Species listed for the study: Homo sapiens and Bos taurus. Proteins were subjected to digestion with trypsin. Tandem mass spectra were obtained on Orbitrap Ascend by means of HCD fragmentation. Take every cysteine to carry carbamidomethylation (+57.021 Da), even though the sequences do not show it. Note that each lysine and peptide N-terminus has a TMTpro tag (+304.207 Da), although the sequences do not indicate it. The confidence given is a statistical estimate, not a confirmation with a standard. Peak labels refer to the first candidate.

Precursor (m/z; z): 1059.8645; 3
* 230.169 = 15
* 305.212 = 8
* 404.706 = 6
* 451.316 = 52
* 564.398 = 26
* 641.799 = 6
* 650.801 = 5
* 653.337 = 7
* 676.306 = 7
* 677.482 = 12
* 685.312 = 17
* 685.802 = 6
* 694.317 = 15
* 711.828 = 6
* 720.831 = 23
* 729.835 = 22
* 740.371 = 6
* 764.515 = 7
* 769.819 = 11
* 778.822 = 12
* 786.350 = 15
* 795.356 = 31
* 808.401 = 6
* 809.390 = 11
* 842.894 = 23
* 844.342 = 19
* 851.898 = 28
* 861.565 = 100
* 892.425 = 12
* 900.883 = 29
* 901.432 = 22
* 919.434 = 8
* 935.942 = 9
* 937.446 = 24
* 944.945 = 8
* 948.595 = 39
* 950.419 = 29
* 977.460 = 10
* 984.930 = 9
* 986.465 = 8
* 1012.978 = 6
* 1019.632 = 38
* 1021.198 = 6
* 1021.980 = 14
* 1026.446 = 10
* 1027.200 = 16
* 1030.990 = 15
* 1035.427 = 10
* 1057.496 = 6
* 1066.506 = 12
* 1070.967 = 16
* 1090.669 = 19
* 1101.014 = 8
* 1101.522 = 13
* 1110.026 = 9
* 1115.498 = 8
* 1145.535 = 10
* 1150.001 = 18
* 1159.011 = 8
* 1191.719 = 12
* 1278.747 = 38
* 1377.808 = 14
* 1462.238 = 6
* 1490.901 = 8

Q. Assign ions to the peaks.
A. 451.32 (y1 +K), 564.40 (y2 +I), 677.48 (y3 +L), 764.52 (y4 +S), 861.57 (y5 +P), 948.60 (y6 +S), 1019.63 (y7 +A), 1090.67 (y8 +A), 1191.72 (y9 +T), 1278.75 (y10 +S), 1377.81 (y11 +V), 1490.90 (y12 +L), 653.34 (b4), 740.37 (b5 +S), 1035.43 (b7 +S[+79.9663]Q), 778.82 (b12²⁺), 844.34 (b13²⁺ +M), 900.88 (b14²⁺ +L), 950.42 (b15²⁺ +V), 1115.50 (b19²⁺), 1159.01 (b20²⁺ +S), 809.39 (b6-H3PO4), 937.45 (b7-H3PO4), 650.80 (b10-H3PO4²⁺), 694.32 (b11-H3PO4²⁺), 729.84 (b12-H3PO4²⁺), 769.82 (b12-H2O²⁺), 795.36 (b13-H3PO4²⁺), 851.90 (b14-H3PO4²⁺), 901.43 (b15-H3PO4²⁺), 944.95 (b16-H3PO4²⁺), 984.93 (b16-H2O²⁺), 1030.99 (b18-H3PO4²⁺), 1070.97 (b18-H2O²⁺), 1066.51 (b19-H3PO4²⁺), 1110.03 (b20-H3PO4²⁺), 1150.00 (b20-H2O²⁺), 1027.20 (parent-H3PO4³⁺), 305.21 (intact tag)

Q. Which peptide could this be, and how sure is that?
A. SSSSSS[+79.9663]QPEHSAMLVSTAASPSLIK
Assignment confidence: probable, 85%
Other contenders: SSSSS[+79.9663]SQPEHSAMLVSTAASPSLIK, unlikely, 5%

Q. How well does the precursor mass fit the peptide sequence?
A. With a calculated m/z of 1059.8713, the error comes to -6.4 ppm.

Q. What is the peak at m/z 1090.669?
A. m/z 1090.669 is due to y8, that is, the last 8 residues (AASPSLIK), charge 1+.

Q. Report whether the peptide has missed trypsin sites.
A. None present.